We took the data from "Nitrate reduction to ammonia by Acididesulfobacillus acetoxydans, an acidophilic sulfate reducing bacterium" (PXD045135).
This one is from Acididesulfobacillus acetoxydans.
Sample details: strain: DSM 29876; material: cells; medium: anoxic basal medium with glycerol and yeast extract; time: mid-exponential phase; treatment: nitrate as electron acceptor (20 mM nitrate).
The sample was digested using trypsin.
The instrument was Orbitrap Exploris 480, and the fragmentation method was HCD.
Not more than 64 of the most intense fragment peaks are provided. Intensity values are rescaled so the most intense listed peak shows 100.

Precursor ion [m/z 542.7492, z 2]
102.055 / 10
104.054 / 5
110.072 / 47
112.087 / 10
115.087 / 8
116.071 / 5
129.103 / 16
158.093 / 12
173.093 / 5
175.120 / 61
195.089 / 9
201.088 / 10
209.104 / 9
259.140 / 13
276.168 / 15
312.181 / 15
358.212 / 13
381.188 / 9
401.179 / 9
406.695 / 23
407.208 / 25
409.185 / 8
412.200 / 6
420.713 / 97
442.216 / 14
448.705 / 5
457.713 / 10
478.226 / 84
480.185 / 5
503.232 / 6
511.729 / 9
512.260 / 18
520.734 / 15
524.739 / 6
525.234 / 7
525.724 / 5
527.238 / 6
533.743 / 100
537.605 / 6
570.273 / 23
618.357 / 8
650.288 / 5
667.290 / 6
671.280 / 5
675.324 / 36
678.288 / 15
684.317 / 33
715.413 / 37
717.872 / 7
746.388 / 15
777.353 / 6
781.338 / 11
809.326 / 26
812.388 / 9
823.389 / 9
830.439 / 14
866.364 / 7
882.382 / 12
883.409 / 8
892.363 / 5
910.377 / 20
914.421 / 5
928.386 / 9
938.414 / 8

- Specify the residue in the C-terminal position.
  It is arginine (R).

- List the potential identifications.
  EDRNYMTR (0.99)

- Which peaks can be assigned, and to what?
  102.055 a1
104.054 imm M
112.087 imm R-NH3
158.093 y1-NH3
175.120 y1
259.140 y2-NH3
276.168 y2
401.179 b3
407.208 y3
412.200 y6-NH3(2+)
420.713 y6(2+)
478.226 y7(2+)
533.743 prec-H2O(2+)
570.273 y4
650.288 a5
667.290 y5-NH3
678.288 b5
684.317 y5
781.338 a6
809.326 b6
823.389 y6-NH3
882.382 a7
892.363 b7-H2O
910.377 b7
938.414 y7-NH3
Likely interfering peptide: HGGGAFSGKDPTKVDR (3+), giving b2 195.089, b6 527.238, y5 618.357, y6 715.413, y7 830.439, b10 914.421